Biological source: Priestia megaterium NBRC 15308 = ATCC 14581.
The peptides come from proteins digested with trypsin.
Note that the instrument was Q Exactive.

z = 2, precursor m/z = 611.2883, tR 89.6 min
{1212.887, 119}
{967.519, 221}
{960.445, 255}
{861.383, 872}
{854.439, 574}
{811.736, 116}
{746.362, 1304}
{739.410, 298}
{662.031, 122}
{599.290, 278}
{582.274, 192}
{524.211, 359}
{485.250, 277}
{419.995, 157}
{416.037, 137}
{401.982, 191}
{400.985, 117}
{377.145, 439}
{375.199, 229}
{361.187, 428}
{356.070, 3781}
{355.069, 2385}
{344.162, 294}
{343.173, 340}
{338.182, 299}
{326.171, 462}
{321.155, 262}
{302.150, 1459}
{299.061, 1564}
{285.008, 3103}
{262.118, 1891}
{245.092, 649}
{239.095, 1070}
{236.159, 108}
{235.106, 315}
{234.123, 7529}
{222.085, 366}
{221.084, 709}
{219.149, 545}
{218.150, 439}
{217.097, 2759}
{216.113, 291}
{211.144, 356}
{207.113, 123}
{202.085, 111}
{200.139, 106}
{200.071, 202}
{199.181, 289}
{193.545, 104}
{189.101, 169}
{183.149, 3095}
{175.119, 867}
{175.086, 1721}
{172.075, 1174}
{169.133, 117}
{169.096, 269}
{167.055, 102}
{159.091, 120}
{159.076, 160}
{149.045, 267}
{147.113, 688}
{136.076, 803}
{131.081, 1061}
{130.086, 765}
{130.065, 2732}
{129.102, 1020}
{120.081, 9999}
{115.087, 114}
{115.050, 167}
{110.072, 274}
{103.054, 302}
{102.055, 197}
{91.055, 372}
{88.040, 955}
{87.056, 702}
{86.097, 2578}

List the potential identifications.
  NFVDFNFYR | 99%

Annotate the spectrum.
imm(F) 120.08
a(2) 234.12
b(2) 262.12
y(5) 746.36
imm(D) 88.04
y(6) 861.38
y(1) 175.12
imm(Y) 136.08
a(1) 87.06
b(2)-NH3 245.09
internal-DFN 377.15
b(3) 361.19
internal-DFNF 524.21
b(3)-H2O 343.17
y(2) 338.18
b(3)-NH3 344.16
y(4) 599.29
y(3) 485.25
y(2)-NH3 321.16

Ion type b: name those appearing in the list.
b2 and b3.

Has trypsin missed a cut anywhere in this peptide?
No site was missed.